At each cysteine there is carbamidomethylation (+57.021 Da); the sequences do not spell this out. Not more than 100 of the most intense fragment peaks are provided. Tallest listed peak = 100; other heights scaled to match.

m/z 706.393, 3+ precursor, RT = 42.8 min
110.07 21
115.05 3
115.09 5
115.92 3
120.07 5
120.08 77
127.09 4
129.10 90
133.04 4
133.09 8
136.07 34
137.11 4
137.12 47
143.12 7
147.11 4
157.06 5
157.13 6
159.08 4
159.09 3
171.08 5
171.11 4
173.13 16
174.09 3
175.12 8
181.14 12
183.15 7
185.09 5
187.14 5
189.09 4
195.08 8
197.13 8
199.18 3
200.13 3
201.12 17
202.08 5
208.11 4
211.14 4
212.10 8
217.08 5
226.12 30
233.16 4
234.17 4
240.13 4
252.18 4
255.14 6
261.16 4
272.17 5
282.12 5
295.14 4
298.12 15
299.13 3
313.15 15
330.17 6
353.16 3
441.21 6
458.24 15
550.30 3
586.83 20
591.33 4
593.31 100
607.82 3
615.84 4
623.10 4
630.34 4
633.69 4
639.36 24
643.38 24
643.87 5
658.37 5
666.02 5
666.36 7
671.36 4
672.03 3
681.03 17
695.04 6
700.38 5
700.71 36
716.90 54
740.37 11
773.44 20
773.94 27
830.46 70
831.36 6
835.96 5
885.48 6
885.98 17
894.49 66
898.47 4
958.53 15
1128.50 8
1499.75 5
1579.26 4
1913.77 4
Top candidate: SNKQNLFLGSLTSRLWPR (99%)
Protein match: Mitochondrial import inner membrane translocase subunit TIM50 (TIMM50, Q3ZCQ8)
Location: 332-349
Organism: Homo sapiens
Stretches of unproven order: S1-N2, G9-L15
Identified fragments: y1 = 175.12 | y2 = 272.17 | y10++ = 586.83 | y11++ = 643.38 | y12++ = 716.90 | y13++ = 773.44 | y15++ = 894.49 | y16++ = 958.53 | y16+++ = 639.36 | b2 = 202.08 | b3 = 330.17 | b4 = 458.24 | b15++ = 830.46 | y2-NH3 = 255.14 | y7-NH3 = 898.47 | y15-H2O++ = 885.48 | y15-NH3++ = 885.98 | b3-NH3 = 313.15 | b4-NH3 = 441.21 | b11-NH3++ = 593.31 | a2 = 174.09 | parent-H2O+++ = 700.38 | parent-NH3+++ = 700.71 | int(LG-CO) = 143.12 | int(TS-H2O) = 171.08 | int(LG) = 171.11 | int(SL-CO) = 173.13 | int(TS) = 189.09 | int(SL) = 201.12 | int(LF-CO) = 233.16 | int(LF) = 261.16 | imm. F = 120.08 | imm. W = 159.09 | y13++ isotope = 773.94

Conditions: Biological source: Homo sapiens. Sample conditions: material: primary proximal tubular epithelial cells; method: SILAC spike-in (heavy reference), Q Exactive. The fragments were produced by HCD.